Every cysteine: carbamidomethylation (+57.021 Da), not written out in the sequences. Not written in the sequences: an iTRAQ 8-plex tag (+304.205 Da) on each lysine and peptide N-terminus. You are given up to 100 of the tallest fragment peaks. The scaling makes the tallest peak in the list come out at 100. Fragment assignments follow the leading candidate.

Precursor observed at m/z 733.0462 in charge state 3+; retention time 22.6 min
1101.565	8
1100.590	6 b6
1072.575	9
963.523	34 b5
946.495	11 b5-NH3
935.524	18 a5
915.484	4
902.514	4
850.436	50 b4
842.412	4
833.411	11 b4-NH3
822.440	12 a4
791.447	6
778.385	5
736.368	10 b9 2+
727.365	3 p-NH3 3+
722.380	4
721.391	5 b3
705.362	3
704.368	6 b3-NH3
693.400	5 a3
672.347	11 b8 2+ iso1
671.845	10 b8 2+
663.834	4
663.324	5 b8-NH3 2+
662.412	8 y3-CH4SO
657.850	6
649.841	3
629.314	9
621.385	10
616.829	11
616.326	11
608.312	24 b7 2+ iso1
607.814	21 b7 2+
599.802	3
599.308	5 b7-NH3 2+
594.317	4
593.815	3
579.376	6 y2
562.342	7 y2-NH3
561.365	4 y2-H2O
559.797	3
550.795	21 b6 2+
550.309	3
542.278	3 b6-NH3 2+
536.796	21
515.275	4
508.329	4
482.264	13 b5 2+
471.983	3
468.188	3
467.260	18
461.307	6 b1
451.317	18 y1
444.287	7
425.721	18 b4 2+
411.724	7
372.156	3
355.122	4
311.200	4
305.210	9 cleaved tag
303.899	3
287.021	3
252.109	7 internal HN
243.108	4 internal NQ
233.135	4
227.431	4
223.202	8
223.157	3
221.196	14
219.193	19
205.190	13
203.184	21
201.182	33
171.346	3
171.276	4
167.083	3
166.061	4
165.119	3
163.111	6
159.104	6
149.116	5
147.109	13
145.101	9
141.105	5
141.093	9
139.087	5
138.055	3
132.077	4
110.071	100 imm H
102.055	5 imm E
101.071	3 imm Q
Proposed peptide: RMEELHNQEM[+15.9949]QK - 99%
Modified residues: oxidation on M10; Chemical formula: C77[13C]14H153N27[15N]2O29S2; Calculated monoisotopic mass: 2196.1241 Da; Explained intensity: 54%; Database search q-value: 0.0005; Order taken from the database: M2-E3

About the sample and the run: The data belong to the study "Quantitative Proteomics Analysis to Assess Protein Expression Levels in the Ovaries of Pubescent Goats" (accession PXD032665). The biological material was derived from Capra hircus. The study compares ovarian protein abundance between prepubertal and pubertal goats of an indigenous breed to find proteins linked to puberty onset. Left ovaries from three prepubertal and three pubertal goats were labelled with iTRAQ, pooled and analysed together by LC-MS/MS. Recorded for this sample: strain: Anhui white goat; material: ovary; itraq mix: prepubertal and pubertal ovaries. Digestion was done with trypsin. The experiment used Q Exactive HF as its mass spectrometer.